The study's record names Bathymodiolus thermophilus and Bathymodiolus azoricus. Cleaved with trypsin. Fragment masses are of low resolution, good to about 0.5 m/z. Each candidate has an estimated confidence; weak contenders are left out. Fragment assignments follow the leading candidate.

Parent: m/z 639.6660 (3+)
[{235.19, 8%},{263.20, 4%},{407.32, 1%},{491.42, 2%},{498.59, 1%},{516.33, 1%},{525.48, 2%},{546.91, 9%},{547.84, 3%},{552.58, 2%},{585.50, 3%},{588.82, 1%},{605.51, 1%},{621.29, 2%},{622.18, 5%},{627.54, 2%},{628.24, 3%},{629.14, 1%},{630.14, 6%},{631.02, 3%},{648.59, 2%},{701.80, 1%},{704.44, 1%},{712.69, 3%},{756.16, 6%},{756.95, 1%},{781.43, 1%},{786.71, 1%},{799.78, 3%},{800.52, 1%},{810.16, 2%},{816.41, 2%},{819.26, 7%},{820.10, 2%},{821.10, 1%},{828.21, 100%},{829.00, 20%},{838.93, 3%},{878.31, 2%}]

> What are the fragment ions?
491.42: y8++
712.69: y12++
756.16: y13++
799.78: y14++
828.21: y15++
585.50: y16+++
263.20: b2
622.18: b6
235.19: a2

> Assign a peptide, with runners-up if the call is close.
{"YVGSSQSNISQHIDILR": 0.99}

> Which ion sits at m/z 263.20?
Identity of m/z 263.20: b2 - the first 2 residues (YV), charge 1+.

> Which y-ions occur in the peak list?
y8, y12, y13, y14, y15 and y16.

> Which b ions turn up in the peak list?
b2 and b6.

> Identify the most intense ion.
The ion observed at m/z 828.21 is y15++. It represents the last 15 residues (GSSQSNISQHIDILR), charge 2+.